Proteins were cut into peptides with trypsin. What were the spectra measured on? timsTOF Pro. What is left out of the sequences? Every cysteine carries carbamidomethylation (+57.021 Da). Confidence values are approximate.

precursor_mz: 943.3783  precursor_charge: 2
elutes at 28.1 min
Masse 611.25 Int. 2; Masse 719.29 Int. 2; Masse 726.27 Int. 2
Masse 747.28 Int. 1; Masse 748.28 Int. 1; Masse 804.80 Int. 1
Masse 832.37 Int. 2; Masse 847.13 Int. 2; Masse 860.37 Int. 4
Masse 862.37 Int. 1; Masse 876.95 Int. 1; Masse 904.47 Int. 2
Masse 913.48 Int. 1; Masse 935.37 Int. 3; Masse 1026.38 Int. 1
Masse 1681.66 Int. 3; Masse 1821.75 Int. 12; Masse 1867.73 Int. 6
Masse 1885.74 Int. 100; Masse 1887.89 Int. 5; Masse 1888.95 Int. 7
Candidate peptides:
1. GFCTGSHINADDGM(ox)EMK: 75%
2. GFCTGSHINADDGMEM(ox)K: 15%
The doubt is over which residue is modified.
Labelled peaks, assuming the first:
  611.25 y(5)
  719.29 a(7)
  726.27 y(6)
  747.28 b(7)
  804.80 b(15)++
  832.37 a(8)
  860.37 b(8)
  1026.38 y(9)
  1681.66 y(15)
  1885.74 parent